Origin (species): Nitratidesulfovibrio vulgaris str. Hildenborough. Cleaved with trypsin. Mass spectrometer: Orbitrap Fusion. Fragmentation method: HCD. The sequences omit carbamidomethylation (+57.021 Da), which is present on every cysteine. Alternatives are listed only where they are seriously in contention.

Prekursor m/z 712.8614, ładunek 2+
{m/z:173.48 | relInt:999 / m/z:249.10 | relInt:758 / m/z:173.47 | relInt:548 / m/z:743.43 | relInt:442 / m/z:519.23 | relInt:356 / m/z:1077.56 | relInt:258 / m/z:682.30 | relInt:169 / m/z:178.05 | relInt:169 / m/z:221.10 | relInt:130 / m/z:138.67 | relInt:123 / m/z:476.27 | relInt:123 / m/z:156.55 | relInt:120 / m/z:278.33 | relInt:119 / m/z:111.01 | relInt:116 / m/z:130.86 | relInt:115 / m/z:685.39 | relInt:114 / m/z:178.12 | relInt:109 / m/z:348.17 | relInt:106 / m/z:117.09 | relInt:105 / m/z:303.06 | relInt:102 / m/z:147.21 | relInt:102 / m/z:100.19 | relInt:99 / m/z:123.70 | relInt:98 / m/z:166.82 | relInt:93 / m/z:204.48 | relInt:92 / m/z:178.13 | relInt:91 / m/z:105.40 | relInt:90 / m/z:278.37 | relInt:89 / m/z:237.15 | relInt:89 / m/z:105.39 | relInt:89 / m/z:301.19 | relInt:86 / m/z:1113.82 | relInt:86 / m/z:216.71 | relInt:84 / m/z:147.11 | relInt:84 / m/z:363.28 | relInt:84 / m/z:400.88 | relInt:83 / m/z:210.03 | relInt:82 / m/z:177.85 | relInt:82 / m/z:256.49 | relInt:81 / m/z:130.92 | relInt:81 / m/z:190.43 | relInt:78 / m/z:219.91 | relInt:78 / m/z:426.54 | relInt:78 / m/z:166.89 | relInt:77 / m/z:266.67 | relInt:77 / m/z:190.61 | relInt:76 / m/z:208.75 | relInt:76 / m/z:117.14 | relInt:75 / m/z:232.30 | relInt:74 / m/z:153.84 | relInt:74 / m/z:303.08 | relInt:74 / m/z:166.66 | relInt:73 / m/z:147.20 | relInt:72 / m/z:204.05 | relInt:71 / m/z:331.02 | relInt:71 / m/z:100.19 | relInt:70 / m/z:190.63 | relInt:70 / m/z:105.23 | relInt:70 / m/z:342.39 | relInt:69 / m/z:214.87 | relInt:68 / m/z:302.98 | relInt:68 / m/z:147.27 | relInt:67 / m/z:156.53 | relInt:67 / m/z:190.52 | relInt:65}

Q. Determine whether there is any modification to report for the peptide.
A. Yes, record cyclisation to pyroglutamate on the N-terminus.

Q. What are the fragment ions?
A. y1 at 147.11 | a2 at 221.10 | b2 at 249.10 | b3 at 348.17 | y4 at 476.27 | b5 at 519.23 | b6 at 682.30 | y7 at 743.43 | y10 at 1077.56

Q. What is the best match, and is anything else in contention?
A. [-17.0265]-QHVGNYPGITVEK (confident, 99%)

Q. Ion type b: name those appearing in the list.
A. b2, b3, b5 and b6.

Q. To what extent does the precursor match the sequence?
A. Expected m/z 712.8621; deviation -0.9 ppm.